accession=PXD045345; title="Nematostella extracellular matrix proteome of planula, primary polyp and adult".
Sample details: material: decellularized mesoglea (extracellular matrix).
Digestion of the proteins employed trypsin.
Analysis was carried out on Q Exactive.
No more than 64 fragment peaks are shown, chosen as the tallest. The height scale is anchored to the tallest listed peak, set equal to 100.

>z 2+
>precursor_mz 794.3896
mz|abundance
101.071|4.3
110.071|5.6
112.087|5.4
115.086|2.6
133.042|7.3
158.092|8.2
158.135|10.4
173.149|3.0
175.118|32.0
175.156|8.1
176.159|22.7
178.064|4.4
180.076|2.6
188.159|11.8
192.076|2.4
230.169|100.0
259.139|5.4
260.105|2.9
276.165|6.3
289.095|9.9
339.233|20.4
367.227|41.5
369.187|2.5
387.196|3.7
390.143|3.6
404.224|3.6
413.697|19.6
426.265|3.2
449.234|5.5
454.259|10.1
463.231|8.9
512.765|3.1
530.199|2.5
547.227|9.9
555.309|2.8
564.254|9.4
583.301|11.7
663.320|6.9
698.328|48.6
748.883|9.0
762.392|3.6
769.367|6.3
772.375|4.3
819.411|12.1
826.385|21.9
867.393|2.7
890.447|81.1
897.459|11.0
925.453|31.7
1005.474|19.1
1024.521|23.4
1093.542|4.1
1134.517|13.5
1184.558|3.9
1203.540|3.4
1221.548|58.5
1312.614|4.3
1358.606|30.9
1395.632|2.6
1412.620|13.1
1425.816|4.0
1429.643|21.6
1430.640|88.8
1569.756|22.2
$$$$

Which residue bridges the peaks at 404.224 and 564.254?
Gap: 160.030 | Match: cysteine (C) with carbamidomethylation | Residue mass: 160.031

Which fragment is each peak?
175.12 y_1 +R, 276.17 y_2 +T, 404.22 y_3 +Q, 564.25 y_4 +C[Carbamidomethyl], 663.32 y_5 +V, 762.39 y_6 +V, 819.41 y_7 +G, 890.45 y_8 +A, 1005.47 y_9 +D, 1134.52 y_10 +E, 1221.55 y_11 +S, 367.23 b_1 +[TMT6plex]-H, 454.26 b_2 +S, 583.30 b_3 +E, 698.33 b_4 +D, 769.37 b_5 +A, 826.39 b_6 +G, 413.70 b_6++, 925.45 b_7 +V, 463.23 b_7++, 1024.52 b_8 +V, 512.77 b_8++, 1184.56 b_9 +C[Carbamidomethyl], 1312.61 b_10 +Q, 158.09 y_1-NH3, 259.14 y_2-NH3, 387.20 y_3-NH3, 547.23 y_4-NH3, 1203.54 y_11-H2O, 339.23 a_1, 426.27 a_2, 555.31 a_3, 897.46 a_7, 260.11 int. VC[Carbamidomethyl], 289.10 int. C[Carbamidomethyl]Q, 390.14 int. C[Carbamidomethyl]QT, 101.07 imm(Q), 110.07 imm(H), 112.09 imm(R-NH3), 133.04 imm(C(cam)), 230.17 whole tag

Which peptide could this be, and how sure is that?
#1 [TMT6plex]-HSEDAGVVC[Carbamidomethyl]QTR, probability 0.99